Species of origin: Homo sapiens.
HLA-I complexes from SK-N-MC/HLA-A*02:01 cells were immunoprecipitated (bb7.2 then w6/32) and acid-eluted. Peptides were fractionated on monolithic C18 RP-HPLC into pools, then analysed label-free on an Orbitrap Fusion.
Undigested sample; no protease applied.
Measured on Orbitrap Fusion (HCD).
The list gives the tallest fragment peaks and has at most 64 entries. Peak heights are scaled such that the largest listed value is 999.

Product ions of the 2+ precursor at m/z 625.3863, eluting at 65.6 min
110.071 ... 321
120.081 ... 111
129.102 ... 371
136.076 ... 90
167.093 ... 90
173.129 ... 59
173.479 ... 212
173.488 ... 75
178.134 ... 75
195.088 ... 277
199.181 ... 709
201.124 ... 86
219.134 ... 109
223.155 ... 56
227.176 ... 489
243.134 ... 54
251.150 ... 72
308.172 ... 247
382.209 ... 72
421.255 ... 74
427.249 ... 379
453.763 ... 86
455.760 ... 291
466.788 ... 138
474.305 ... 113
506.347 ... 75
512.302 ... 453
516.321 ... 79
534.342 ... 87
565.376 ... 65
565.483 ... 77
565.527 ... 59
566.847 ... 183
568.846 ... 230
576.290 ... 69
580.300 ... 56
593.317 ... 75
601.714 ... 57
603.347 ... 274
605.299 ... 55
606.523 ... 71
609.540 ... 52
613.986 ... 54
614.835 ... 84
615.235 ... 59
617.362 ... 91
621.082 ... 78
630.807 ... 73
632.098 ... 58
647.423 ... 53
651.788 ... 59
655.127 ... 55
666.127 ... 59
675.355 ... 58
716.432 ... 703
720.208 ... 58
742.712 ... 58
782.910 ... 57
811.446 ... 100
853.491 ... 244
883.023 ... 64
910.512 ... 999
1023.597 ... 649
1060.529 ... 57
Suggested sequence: LLIGHLERVTV (0.99)
Matched intensity: 72%
Order taken from the database: none
Annotated peaks:
y8 910.512
a2 199.181
y6 716.432
y9 1023.597
b2 227.176
y9^2 512.302
y7^2 427.249
imm H 110.071
y8^2 455.760
internal GH 195.088
y5 603.347
internal IGH 308.172
y7 853.491
y10^2 568.846
b10^2 566.847
b8^2 466.788
y4 474.305
y2 219.134
internal GH-28 167.093
b5 534.342
y2-18 201.124
b9^2 516.321
a5 506.347
internal LIGH 421.255
internal HL 251.150
internal HL-28 223.155
internal LE 243.134
b6 647.423